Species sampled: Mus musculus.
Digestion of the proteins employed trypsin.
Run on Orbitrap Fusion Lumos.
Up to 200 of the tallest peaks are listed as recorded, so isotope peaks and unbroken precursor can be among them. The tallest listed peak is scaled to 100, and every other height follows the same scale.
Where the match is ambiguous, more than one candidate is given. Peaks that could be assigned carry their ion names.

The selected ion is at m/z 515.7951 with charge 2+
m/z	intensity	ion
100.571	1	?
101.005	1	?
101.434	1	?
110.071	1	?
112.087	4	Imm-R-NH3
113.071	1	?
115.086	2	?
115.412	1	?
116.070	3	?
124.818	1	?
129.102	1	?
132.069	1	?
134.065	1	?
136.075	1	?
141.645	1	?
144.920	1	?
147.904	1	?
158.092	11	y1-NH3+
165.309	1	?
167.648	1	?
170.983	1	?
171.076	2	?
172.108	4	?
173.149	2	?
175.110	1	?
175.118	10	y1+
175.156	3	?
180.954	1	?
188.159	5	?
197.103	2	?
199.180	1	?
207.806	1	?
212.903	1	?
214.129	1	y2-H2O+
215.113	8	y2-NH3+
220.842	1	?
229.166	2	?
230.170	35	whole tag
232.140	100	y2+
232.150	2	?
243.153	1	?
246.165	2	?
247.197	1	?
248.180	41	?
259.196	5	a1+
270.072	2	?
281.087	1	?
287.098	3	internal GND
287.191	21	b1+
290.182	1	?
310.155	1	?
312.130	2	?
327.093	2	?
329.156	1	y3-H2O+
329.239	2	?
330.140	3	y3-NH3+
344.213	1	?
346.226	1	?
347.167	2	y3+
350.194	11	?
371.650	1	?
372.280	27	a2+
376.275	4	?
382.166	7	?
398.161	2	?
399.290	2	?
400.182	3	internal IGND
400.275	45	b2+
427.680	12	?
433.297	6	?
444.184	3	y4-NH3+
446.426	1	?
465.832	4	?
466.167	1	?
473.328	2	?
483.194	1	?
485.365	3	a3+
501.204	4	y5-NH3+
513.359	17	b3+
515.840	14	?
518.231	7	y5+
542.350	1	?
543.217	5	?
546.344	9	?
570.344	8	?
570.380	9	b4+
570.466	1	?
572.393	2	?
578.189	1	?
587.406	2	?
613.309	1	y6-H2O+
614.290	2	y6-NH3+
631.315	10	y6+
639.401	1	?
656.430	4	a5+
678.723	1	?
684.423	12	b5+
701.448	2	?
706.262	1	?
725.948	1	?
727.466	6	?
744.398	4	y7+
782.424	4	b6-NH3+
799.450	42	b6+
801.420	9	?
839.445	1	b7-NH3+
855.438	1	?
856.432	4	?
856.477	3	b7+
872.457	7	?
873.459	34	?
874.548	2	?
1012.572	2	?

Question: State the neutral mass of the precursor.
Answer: Multiplying (m/z − 1.00728) by 2 gives a neutral mass of 1029.576 Da.

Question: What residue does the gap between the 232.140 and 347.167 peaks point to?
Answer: The spacing of 115.027 matches aspartate (D), whose residue mass is 115.027.

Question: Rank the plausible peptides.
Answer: [TMT6plex]-GIIGNDGR
Posterior probability: 0.99